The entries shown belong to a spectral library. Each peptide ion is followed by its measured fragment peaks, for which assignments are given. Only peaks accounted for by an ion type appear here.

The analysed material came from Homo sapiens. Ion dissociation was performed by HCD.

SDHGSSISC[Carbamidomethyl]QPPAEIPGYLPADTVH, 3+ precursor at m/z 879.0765
639.308  1.00 <y6>
1059.413  0.88 <b10>
1069.530  0.80 <y10>
395.191  0.75 <int PPAE>
318.144  0.59 <int PGY>
156.076  0.40 <y1>
298.139  0.27 <int PAE>
508.275  0.26 <int PPAEI>
684.292  0.25 <b7>
266.149  0.24 <int PPA>
284.124  0.24 <int PAD>
484.237  0.21 <int PADTV>
431.227  0.18 <int IPGY>
771.324  0.17 <b8>
931.347  0.17 <b9>
752.388  0.16 <y7>
136.075  0.15 <immonium Y>
666.281  0.14 <b7-H2O>
155.081  0.14 <int PG>
385.171  0.13 <int PADT>
1041.393  0.13 <b10-H2O>
553.193  0.13 <b6-H2O>
571.207  0.13 <b6>
972.464  0.13 <y9>
356.192  0.13 <y3>
578.736  0.13 <b11²⁺>
535.267  0.11 <y10²⁺>
471.219  0.11 <y4>
727.298  0.11 <b14²⁺>
Confidence in the match: confident, 99%